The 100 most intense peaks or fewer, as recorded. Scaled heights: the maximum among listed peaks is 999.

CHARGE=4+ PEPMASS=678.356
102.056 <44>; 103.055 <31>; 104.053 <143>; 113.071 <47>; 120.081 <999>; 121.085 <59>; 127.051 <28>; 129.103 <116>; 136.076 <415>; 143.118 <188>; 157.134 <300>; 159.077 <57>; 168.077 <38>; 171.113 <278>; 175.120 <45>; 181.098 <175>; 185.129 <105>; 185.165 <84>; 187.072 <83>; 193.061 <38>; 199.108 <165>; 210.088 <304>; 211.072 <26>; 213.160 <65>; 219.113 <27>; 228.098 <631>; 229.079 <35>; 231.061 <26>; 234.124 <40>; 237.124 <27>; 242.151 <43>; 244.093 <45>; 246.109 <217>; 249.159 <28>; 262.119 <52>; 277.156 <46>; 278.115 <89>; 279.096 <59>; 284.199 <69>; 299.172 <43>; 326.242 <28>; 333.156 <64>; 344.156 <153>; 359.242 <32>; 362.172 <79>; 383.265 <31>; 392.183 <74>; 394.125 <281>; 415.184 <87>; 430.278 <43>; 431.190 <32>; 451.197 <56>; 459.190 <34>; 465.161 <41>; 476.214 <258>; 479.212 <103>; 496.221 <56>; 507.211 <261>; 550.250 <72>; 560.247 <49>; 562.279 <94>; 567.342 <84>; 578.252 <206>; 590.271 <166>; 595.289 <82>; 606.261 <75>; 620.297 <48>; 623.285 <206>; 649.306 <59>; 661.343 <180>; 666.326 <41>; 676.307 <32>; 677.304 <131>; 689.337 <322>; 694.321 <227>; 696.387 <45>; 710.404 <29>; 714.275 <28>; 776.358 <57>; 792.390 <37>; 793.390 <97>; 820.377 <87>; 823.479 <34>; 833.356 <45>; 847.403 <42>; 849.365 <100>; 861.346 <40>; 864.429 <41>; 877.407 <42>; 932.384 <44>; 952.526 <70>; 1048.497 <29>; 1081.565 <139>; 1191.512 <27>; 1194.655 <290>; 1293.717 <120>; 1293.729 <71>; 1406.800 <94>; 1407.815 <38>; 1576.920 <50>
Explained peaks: y1 +R = 175.12 | y3 +LA = 359.24 | y4 +A = 430.28 | y5 +H = 567.34 | y6 +E[+14.0157] = 710.40 | y7 +L = 823.48 | y8 +E = 952.53 | y9 +E = 1081.57 | y10 +L = 1194.66 | y11 +V = 1293.72 | y12 +I = 1406.80 | y14 +GI = 1576.92 | b5 = 590.27 | b6 +V = 689.34 | b7 +M = 820.38 | b8 +G = 877.41 | b12 = 1191.51 | a5 = 562.28 | a6 = 661.34 | a7 = 792.39 | int(AGI) = 242.15 | int(GEG) = 244.09 | int(GII) = 284.20 | int(GAGI) = 299.17 | int(GIIV) = 383.27 | E immonium = 102.06 | M immonium = 104.05 | F immonium = 120.08 | F immonium isotope = 121.09 | y12 isotope = 1407.82
Peptide candidates:
* NRDGFVMGEGAGIIVLEELE[+14.0157]HALAR | moderate, 70%
* NRDGFVMGEGAGIIVLEE[+14.0157]LEHALAR | very low, 15%
Too few site-determining ions to place the modification firmly.

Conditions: The sample comes from Bacillus subtilis subsp. subtilis str. 168. The protein sample was treated with trypsin for digestion. The mass spectrometer was Q Exactive.